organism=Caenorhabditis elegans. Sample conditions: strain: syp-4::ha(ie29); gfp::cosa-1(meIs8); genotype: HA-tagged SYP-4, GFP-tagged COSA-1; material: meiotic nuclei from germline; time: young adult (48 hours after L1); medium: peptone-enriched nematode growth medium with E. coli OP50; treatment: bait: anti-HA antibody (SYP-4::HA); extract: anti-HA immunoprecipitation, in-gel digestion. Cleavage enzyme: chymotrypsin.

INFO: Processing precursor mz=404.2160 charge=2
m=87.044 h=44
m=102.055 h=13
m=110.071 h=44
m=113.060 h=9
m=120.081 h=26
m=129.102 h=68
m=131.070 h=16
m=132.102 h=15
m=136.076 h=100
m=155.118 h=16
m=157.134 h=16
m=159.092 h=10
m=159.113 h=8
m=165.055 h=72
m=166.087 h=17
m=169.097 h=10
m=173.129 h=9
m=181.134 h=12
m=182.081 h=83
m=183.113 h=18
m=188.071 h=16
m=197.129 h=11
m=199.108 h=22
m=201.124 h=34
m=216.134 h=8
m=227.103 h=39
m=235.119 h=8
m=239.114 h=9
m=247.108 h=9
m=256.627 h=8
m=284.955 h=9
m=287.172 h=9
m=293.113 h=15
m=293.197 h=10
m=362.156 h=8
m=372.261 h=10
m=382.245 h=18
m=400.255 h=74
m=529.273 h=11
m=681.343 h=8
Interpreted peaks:
182.081	y1+ +Y
216.134	b2+ +KS
400.255	b4+ +LA
293.113	y2-H2O+
199.108	b2-NH3+
382.245	b4-H2O+
372.261	a4+
102.055	imm. E
136.076	imm. Y
Suggested sequence: KSLAPEY [95%]
Mods: none; Elemental formula: C37H58N8O12; Calculated monoisotopic mass: 806.4174 Da; Bond coverage: 3 of 6; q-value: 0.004; Specificity: one end was not made by the enzyme; Residues whose order the peaks leave open: K1-S2, L3-A4, P5-E6